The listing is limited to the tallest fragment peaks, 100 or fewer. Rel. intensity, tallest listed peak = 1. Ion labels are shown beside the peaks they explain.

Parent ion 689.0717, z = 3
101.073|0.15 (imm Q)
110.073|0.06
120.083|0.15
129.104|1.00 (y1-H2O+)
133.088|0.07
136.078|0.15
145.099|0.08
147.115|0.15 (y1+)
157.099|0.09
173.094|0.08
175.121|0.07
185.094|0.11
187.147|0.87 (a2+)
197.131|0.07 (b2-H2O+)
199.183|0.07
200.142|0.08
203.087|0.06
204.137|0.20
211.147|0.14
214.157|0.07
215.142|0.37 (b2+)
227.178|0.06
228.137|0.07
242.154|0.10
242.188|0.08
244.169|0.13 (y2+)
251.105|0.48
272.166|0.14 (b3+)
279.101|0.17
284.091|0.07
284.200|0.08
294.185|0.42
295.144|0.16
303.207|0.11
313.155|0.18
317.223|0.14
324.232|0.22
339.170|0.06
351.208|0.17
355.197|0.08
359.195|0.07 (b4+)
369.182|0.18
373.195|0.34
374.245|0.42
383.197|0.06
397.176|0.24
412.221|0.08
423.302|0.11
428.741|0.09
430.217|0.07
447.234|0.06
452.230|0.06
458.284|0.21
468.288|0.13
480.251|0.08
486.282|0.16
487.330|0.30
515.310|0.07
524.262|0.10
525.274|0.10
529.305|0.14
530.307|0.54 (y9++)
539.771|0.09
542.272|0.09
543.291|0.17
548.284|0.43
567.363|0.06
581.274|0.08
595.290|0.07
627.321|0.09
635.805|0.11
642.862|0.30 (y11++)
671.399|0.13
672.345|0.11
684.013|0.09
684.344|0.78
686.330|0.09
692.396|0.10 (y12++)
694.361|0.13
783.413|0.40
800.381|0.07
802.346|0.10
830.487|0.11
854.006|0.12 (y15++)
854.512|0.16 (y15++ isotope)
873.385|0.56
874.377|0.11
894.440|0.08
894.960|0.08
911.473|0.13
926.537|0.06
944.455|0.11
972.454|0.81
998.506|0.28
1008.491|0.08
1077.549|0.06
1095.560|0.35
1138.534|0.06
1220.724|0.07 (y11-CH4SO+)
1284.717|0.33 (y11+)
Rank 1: TLGSPLIVPQGQEIIM[Oxidation]KPK - fairly confident, 90%
Formula: C93H161N23O27S
Mass error: +13.5 ppm
Share of listed intensity explained: 26%
Backbone bonds with an ion: 8 of 18
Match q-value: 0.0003
Precursor neutral mass: 2064.193 Da
Stretches of unproven order: T1-L2, P5-I7, P9-Q10, G11-K17

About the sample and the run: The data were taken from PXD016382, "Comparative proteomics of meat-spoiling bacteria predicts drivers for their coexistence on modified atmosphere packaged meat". Sample details: material: bacterial cells; medium: meat simulation medium; time: exponential growth phase. Protein digestion was performed with trypsin. Acquired on Q Exactive HF-X with HCD.